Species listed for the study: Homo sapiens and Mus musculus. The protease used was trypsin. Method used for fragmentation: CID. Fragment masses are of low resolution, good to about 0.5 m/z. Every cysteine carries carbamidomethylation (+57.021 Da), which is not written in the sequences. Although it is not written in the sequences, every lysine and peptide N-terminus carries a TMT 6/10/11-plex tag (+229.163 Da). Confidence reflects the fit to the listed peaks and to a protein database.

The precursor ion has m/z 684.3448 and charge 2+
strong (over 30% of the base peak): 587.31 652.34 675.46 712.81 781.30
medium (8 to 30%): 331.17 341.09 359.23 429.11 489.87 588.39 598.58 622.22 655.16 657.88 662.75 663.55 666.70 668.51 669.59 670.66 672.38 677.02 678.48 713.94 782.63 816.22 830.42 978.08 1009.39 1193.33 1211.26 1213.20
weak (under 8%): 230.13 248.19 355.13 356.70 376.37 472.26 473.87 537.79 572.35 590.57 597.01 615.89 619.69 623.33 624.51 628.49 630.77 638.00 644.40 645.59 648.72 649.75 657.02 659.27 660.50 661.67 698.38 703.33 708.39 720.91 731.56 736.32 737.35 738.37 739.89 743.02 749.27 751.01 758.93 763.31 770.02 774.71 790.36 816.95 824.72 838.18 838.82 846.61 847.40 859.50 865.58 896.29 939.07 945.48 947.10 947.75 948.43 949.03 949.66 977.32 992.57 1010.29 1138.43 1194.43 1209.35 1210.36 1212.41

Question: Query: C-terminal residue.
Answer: R, arginine.

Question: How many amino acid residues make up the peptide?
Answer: It has 9 residues.

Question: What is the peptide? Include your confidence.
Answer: EIDGWFSER (secure)

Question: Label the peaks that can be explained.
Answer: 781.30 -> y6; 896.29 -> y7; 1009.39 -> y8; 359.23 -> b1; 472.26 -> b2; 587.31 -> b3; 644.40 -> b4; 830.42 -> b5; 763.31 -> y6-H2O; 331.17 -> a1; 675.46 -> precursor-H2O++; 588.39 -> b3 isotope; 1010.29 -> y8 isotope

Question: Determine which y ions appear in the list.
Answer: y6, y7 and y8.

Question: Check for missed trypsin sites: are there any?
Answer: Count: 0.

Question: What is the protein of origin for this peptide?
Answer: Zinc fingers and homeoboxes protein 3 (Zhx3, Q8C0Q2, Mus musculus), residues 650 to 658.

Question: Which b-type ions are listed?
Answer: b1, b2, b3, b4 and b5.